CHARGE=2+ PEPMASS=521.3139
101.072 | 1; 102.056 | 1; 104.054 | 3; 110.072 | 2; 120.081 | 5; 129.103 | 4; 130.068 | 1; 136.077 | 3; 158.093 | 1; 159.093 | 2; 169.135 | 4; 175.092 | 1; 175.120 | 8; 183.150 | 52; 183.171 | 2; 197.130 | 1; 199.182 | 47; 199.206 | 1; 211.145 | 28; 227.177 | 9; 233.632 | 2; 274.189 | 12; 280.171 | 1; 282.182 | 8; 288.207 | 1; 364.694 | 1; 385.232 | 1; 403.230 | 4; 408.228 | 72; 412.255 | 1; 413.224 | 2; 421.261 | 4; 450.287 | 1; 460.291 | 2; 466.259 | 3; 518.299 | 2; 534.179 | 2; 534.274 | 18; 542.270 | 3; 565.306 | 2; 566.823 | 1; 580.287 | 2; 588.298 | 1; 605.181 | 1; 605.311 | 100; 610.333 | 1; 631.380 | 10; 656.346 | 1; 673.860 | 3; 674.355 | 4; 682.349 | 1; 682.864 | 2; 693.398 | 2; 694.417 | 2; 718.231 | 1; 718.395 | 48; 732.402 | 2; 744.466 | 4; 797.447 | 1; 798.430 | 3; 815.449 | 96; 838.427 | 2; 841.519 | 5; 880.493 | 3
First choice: LIPLAMEVR
Chance of being right: 0.99
Modified residues: none | Chemical formula: C47H84N12O12S | Explained intensity: 83% | Protein: CO-methylating acetyl-CoA synthase (DEACI_1304, A0A8S0WGF2) | Protein positions: 298-306 | Observed mass: 1040.613 Da
Matched peaks: imm E = 102.056; imm M = 104.054; y1-NH3 = 158.093; y1 = 175.120; internal-IP-CO = 183.150; a2 = 199.182; internal-IP = 211.145; b2 = 227.177; y2 = 274.189; internal-PLA = 282.182; y3 = 403.230; y7^2+ = 408.228; y4 = 534.274; internal-PLAME = 542.270; y5 = 605.311; y6 = 718.395; y7-NH3 = 798.430; y7 = 815.449
Another precursor seems to contribute: MAPILTELR, 2+, precursor 522.30. Ions: y2 = 288.207; b4 = 413.224; y4 = 518.299; y5 = 631.380; y6 = 744.466; y7 = 841.519

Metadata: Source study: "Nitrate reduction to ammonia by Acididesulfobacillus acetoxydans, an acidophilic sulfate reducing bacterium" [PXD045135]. In terms of species, the sample is from Acididesulfobacillus acetoxydans. Experimental condition: strain: DSM 29876; material: cells; medium: anoxic basal medium with glycerol and yeast extract; time: mid-exponential phase; treatment: nitrate as electron acceptor (20 mM nitrate). Peptides were produced with trypsin as the protease. Acquisition: HCD on Orbitrap Exploris 480.